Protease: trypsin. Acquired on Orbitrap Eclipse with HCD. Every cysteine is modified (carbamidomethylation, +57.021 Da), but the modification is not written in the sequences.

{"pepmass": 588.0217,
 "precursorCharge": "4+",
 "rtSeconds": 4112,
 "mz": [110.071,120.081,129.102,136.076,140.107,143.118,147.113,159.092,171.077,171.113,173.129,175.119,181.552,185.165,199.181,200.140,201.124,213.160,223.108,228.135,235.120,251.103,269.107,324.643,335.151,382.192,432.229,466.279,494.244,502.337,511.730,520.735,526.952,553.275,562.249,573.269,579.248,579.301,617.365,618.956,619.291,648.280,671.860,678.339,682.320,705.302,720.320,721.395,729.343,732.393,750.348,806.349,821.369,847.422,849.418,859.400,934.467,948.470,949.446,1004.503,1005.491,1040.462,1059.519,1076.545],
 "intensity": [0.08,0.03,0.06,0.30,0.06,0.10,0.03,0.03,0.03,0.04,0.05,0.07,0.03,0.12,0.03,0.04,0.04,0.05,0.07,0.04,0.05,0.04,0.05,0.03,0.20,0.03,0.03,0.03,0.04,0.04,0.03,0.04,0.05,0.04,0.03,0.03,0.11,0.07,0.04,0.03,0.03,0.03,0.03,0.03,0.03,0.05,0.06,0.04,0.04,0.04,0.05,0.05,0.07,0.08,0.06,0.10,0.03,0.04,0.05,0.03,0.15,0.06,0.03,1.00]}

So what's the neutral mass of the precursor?
2348.058 Da, calculated as (m/z − 1.00728) × 4.

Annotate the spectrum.
175.119: y1 +R
335.151: y2 +C
648.280: y5 +PTN[+0.9840]
324.643: y5^2+
705.302: y6 +G
806.349: y7 +T
1040.462: y9 +PH
520.735: y9^2+
859.400: y15^2+
573.269: y15^3+
618.956: y16^3+ +H
251.103: b2 +YS
729.343: b6
511.730: y9-H2O^2+
223.108: a2
382.192: int IMH
678.339: int PGTHVW
110.071: Imm-H
136.076: Imm-Y
159.092: Imm-W
619.291: y16^3+ 13C

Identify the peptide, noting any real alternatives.
YSIMHPGTHVWPHTGPTN[+0.9840]CR (prob. 98%)